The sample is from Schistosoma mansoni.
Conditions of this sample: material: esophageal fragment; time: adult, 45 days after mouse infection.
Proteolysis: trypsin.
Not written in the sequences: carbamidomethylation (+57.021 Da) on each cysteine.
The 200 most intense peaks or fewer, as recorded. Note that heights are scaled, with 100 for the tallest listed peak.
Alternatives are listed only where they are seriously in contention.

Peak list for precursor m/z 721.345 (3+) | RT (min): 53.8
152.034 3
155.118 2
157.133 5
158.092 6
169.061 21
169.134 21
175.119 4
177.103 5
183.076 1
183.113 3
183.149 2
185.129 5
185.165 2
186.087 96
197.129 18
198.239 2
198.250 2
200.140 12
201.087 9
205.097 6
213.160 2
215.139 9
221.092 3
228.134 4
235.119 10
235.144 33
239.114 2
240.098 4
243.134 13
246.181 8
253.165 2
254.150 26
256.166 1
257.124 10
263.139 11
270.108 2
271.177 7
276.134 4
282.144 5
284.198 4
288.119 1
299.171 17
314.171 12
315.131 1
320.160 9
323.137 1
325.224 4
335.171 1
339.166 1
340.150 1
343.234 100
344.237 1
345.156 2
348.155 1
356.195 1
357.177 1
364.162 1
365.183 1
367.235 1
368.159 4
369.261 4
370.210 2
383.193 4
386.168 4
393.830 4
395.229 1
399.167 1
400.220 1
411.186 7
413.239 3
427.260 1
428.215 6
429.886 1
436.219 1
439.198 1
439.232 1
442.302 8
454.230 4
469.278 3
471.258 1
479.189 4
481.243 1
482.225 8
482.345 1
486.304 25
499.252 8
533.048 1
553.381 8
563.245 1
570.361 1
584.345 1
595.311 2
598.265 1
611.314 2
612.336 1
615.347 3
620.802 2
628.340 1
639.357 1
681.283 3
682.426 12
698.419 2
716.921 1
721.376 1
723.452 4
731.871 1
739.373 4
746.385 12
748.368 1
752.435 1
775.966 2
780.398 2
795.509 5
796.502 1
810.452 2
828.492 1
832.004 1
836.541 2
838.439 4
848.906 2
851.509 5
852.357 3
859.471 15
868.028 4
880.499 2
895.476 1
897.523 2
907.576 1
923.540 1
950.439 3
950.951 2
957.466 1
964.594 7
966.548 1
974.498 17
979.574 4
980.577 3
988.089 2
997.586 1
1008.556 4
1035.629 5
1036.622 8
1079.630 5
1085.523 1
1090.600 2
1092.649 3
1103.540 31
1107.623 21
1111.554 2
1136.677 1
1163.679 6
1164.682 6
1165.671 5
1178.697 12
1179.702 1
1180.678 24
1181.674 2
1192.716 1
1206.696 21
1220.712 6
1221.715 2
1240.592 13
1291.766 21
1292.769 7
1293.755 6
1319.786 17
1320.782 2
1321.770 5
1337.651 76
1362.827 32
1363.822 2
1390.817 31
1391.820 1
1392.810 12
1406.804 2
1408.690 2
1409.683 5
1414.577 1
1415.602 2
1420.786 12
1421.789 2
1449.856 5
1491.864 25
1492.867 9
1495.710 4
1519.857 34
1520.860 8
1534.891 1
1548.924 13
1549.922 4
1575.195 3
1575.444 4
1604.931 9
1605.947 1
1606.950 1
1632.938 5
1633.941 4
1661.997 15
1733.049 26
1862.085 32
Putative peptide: VYGFAESAPHEDIMEPTLR (99%)
PTMs: none; Elemental formula: C96H144N24O31S; Matched intensity: 22%; Bonds covered: 13 of 18; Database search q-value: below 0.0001; Protein match: Annexin (G4VI66); Position in protein: 218-236; Neutral mass: 2161.013 Da; Residues whose order the peaks leave open: V1-Y2, F4-E6, P16-L18
Interpreted peaks: y11 1337.651, a2 235.144, y9 1103.540, y4 486.304, y8 974.498, y5-H2O(2+) 299.171, y7 859.471, y10 1240.592, y6 746.385, b2 263.139, b3 320.160, y2-NH3 271.177, y1-NH3 158.092, y1 175.119, int YGF 368.159, y13 1495.710, int GFA 276.134, int PHED 479.189, y5 615.347, y17(2+) 950.439, y4-NH3 469.278, int AES-H2O 270.108, y10(2+) 620.802, y12 1408.690, int PHE 364.162, y9-H2O 1085.523, int AES 288.119, y6-NH3(2+) 365.183, y13(2+) 748.368, y8-NH3 957.466, int YGFA 439.198, int FAE 348.155
Further peaks fit a co-eluting peptide: ANIEAIVLRPSGLQQQVPVK [z=3] - b2 186.087, y2 246.181, y3 343.234, b4 428.215, y4 442.302, b5 499.252, y5 570.361, b6 612.336, y6 698.419, y13 1449.856, y14 1548.924, y15 1661.997, y16 1733.049, y17 1862.085